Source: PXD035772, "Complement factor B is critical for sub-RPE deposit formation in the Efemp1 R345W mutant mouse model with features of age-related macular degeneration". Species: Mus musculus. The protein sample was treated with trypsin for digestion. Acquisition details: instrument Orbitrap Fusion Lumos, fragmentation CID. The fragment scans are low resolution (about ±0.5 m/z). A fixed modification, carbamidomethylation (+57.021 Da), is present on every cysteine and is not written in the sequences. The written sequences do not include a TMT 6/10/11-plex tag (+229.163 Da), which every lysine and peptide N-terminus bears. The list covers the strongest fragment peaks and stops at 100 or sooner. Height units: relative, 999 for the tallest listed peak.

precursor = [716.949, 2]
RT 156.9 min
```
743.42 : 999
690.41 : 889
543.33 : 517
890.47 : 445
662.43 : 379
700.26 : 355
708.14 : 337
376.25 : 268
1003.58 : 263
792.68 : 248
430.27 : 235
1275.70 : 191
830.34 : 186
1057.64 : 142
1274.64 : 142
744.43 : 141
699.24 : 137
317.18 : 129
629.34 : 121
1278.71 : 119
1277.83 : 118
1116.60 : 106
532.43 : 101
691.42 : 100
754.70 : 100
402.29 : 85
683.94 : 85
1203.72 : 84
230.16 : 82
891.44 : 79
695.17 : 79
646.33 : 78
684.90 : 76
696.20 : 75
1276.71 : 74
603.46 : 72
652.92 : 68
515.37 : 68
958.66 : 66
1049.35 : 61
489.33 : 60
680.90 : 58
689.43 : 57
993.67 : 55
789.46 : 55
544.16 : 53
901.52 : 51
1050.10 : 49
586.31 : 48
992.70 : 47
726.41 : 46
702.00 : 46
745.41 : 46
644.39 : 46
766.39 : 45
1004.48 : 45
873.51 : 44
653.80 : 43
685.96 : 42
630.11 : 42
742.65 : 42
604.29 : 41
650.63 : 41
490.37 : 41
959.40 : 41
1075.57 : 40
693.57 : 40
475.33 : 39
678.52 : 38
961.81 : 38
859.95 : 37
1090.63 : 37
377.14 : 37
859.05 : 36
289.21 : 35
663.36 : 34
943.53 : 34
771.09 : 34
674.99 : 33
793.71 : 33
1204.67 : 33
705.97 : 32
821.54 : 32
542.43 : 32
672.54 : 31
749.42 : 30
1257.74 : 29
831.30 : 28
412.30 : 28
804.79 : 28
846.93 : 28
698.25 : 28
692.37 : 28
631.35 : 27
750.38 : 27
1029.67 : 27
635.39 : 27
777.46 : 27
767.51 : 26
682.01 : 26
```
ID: SILFPNGVK
Posterior probability: 99%
Modified residues: only the fixed ones
Explained intensity: 57%
Cleavages seen: 8 of 8
From protein: Interphotoreceptor matrix proteoglycan 2 (Impg2, Q80XH2)
Residues: 75-83
Labelled peaks: 743.42 y5, 690.41 b4, 543.33 b3, 890.47 y6, 662.43 a4, 708.14 prec-H2O(2+), 376.25 y1, 1003.58 y7, 430.27 b2, 1057.64 b8, 744.43 y5 M+1, 317.18 b1, 629.34 y4-NH3, 1116.60 y8, 532.43 y3, 691.42 b4 M+1, 402.29 a2, 891.44 y6 M+1, 646.33 y4, 958.66 b7, 544.16 b3 M+1, 901.52 b6, 726.41 y5-NH3, 1004.48 y7 M+1, 475.33 y2, 377.14 y1 M+1, 289.21 a1, 412.30 b2-H2O